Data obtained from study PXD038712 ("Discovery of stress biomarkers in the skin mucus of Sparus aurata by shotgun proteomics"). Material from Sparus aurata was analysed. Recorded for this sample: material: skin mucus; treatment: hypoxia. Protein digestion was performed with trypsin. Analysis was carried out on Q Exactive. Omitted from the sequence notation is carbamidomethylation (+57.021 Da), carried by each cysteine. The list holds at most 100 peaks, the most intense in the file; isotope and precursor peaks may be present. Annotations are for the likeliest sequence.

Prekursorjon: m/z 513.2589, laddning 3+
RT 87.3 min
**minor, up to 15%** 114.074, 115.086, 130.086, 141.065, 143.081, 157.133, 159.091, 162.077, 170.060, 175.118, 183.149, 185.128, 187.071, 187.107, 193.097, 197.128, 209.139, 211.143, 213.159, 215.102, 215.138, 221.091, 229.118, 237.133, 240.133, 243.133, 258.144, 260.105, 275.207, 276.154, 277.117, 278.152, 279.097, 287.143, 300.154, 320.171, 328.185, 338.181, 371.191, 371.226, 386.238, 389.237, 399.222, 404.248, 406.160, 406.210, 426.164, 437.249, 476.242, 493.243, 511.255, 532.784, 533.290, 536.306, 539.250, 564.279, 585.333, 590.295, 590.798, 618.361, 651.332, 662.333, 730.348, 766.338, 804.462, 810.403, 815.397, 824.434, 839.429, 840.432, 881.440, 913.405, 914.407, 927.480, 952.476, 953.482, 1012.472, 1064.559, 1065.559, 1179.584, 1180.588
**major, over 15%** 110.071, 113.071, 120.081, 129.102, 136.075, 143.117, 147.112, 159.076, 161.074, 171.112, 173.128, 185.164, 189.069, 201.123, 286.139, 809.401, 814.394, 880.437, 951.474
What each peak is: 147.112 y1, 275.207 y2, 404.248 y3, 533.290 y4, 662.333 y5, 809.401 y6, 880.437 y7, 951.474 y8, 476.242 y8 2+, 1064.559 y9, 532.784 y9 2+, 1179.584 y10, 590.295 y10 2+, 189.069 b2, 260.105 b3, 129.102 y1-H2O, 130.086 y1-NH3, 386.238 y3-H2O, 258.144 y4-H2O 2+, 161.074 a2, 286.139 AVD internal, 300.154 DLA internal, 328.185 VDL internal, 371.191 DLAA internal, 399.222 AVDL internal, 406.160 FEE internal, 120.081 imm. F, 162.077 a2 M+1, 287.143 AVD internal M+1, 590.798 y10 2+ M+1, 810.403 y6 M+1, 881.440 y7 M+1, 952.476 y8 M+1, 953.482 y8 M+2, 1065.559 y9 M+1, 1180.588 y10 M+1
Sequence: GMAVDLAAFEEEKK (99%)
Chemical formula: C67H108N16O23S
Monoisotopic mass: 1536.7494 Da
Explained intensity: 40%
Backbone bonds with an ion: 12 of 13
From protein: Alanine--tRNA ligase (AARS, A0A671VHR4)
Taxon: Sparus aurata